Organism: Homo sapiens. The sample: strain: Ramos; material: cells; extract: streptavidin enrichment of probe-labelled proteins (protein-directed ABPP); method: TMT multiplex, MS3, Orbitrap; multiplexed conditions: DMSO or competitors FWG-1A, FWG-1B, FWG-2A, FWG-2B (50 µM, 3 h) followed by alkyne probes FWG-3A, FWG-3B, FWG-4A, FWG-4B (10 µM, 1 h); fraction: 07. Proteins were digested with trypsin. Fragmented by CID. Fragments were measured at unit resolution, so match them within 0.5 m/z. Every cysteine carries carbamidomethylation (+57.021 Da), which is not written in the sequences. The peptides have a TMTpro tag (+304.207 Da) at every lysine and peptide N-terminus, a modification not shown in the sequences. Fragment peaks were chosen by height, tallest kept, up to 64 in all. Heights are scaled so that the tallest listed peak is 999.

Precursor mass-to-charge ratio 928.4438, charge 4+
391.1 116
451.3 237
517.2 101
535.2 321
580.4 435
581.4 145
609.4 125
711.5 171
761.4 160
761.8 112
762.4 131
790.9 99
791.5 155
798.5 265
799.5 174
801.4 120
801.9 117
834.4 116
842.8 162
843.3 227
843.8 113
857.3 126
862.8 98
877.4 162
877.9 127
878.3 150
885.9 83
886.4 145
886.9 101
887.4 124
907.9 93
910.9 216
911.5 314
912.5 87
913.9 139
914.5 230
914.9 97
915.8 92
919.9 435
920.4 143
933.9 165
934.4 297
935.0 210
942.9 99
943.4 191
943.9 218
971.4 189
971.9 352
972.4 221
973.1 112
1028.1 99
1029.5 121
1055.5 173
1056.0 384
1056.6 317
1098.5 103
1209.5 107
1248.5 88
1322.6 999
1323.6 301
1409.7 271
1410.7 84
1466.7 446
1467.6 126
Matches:
1) NSMHVDM[+15.9949]ADEAYSIGPAPSQQSYLSMEK (prob. 0.50)
2) NSM[+15.9949]HVDMADEAYSIGPAPSQQSYLSMEK (prob. 0.40)
Protein match: Methylcrotonoyl-CoA carboxylase subunit alpha, mitochondrial (MCCC1, Q96RQ3)
Neutral mass: 3709.746 Da
Peak annotations, assuming the first: 451.3 -> y1; 580.4 -> y2; 711.5 -> y3; 798.5 -> y4; 911.5 -> y5; 801.4 -> y11^2+; 914.5 -> y14^2+; 1098.5 -> y27^3+; 761.4 -> b11^2+; 842.8 -> b12^2+; 886.4 -> b13^2+; 942.9 -> b14^2+; 971.9 -> b15^2+; 1055.5 -> b17^2+; 609.4 -> a3; 581.4 -> y2 isotope; 799.5 -> y4 isotope; 912.5 -> y5 isotope